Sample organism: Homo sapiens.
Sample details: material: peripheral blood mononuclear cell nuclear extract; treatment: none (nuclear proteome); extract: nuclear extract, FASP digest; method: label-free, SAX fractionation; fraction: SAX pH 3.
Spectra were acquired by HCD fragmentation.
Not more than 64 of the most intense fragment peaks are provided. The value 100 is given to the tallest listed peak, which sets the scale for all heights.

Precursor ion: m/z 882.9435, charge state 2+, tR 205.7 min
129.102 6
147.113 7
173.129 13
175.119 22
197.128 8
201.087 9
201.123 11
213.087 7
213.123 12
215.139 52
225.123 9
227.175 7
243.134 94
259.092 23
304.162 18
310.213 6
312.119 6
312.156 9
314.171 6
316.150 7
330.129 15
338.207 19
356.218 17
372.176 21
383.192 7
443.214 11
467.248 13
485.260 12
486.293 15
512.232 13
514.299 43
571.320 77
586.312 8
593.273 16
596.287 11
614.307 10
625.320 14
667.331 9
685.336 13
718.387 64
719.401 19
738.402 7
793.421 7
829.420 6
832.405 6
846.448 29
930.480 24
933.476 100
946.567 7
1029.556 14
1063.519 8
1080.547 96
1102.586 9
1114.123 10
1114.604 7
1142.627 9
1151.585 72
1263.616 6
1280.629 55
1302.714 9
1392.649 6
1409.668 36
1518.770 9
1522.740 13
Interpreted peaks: 175.12: y(1) +R; 304.16: y(2) +E; 514.30: y(4) +PI; 571.32: y(5) +G; 718.39: y(6) +F; 846.45: y(7) +Q; 933.48: y(8) +S; 467.25: y(8)^2; 1080.55: y(9) +F; 1151.59: y(10) +A; 1280.63: y(11) +E; 1409.67: y(12) +E; 1522.74: y(13) +L; 243.13: b(2) +EL; 356.22: b(3) +L; 485.26: b(4) +E; 614.31: b(5) +E; 685.34: b(6) +A; 832.41: b(7) +F; 829.42: y(7)-17; 1063.52: y(9)-17; 1392.65: y(12)-17; 225.12: b(2)-18; 338.21: b(3)-18; 596.29: b(5)-18; 667.33: b(6)-18; 215.14: a(2); 586.31: a(5); 201.09: int EA; 227.18: int LL; 259.09: int EE; 312.12: int EEA-18; 330.13: int EEA; 372.18: int LEE; 443.21: int LEEA
Sequences that fit: {"ELLEEAFSQFGPIER": "99%"}
Modifications: none
Elemental formula: C80H121N19O26
Theoretical neutral mass: 1763.8730 Da
Explained intensity: 78%
Cleavages seen: 12 of 14
Protein: Splicing factor, proline- and glutamine-rich (SFPQ, P23246)
Protein positions: 385-399
Species: Homo sapiens
Measured neutral mass: 1763.872 Da